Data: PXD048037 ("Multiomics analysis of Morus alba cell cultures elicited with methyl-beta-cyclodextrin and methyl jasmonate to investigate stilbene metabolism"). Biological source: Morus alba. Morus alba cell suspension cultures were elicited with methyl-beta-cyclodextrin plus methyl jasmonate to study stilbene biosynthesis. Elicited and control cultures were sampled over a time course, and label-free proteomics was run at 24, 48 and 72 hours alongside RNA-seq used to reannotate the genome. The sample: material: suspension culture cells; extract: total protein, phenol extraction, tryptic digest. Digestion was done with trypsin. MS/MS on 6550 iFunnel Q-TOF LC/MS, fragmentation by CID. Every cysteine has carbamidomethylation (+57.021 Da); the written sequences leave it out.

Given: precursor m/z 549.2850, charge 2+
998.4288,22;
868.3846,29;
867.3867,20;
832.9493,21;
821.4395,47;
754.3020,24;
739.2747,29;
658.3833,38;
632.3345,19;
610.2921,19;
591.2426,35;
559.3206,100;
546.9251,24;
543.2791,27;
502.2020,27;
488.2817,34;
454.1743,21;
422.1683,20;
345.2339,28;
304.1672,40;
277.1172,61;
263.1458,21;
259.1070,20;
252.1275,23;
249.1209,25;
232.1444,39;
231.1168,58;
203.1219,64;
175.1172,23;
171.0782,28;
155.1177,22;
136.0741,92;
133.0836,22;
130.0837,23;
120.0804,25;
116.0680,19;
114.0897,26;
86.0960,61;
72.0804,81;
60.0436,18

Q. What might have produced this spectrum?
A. EFYVAAIER
Certainty: 99%

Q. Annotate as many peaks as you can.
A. y5 (559.32), imm. Y (136.07), imm. V (72.08), b2 (277.12), imm. L/I (86.10), y7 (821.44), y2 (304.17), y6 (658.38), y4 (488.28), a2 (249.12), imm. F (120.08), y1 (175.12), b3-H2O (422.17), b2-H2O (259.11), b5 (610.29)